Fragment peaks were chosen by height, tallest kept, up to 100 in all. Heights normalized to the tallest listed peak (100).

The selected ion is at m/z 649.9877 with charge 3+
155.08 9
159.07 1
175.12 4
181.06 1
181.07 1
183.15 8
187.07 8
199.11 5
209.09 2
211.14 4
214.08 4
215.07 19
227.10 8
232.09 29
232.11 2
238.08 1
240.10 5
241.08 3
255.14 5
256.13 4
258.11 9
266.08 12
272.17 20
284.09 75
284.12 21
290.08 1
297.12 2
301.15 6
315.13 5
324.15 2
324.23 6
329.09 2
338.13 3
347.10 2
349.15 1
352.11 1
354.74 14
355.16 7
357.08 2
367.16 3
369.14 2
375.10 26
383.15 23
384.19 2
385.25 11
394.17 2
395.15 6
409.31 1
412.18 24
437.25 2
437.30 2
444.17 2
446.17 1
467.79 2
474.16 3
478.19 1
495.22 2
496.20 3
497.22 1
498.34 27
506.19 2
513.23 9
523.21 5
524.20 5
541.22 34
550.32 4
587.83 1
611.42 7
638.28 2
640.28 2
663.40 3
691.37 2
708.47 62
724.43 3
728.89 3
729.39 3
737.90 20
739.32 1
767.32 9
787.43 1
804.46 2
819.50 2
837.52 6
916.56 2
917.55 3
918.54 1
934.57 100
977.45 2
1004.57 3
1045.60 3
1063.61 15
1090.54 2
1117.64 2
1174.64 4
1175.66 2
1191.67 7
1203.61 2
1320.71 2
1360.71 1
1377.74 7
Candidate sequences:
  (+27.99)-GEC(+57.02)VPGEQEPEPILIPR, 80%
  something else, 20%
Peaks accounted for: int PG = 155.08, y1 = 175.12, int PI-28 = 183.15, a2 = 187.07, int EP-28 = 199.11, int EP-18 = 209.09, int PI = 211.14, b2 = 215.07, int EP = 227.10, int EQ-18 = 240.10, y2-17 = 255.14, int EQ = 258.11, y2 = 272.17, int PGE = 284.12, int EC(+57.02) = 290.08, int GEQ-18 = 297.12, int GEQ = 315.13, int PEP = 324.15, int PIL = 324.23, a3 = 347.10, y6(2+) = 354.74, int QEP = 355.16, b3-18 = 357.08, b3 = 375.10, y3 = 385.25, int PGEQ = 412.18, int GEQE = 444.17, a4 = 446.17, y8(2+) = 467.79, b4 = 474.16, y4 = 498.34, int PGEQE = 541.22, int PEPIL = 550.32, y5 = 611.42, int PGEQEP = 638.28, int PEPILI = 663.40, y6 = 708.47, y13-18(2+) = 728.89, y13-17(2+) = 729.39, y13(2+) = 737.90, y14(2+) = 787.43, y7-18 = 819.50, y7 = 837.52, y8-18 = 916.56, y8-17 = 917.55, y8 = 934.57, y9-18 = 1045.60, y9 = 1063.61, y10-17 = 1174.64, y10 = 1191.67, y11 = 1320.71, y12-17 = 1360.71, y12 = 1377.74

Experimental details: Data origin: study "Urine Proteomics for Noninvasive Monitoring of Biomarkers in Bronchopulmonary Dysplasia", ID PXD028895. This sample is of Homo sapiens origin. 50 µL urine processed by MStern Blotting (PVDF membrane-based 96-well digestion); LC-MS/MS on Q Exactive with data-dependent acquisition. Conditions of this sample: material: urine; time: within 72 hours of birth; extract: MStern Blotting tryptic digest. Protein cleavage by trypsin. Note that the data were acquired on Q Exactive with HCD fragmentation.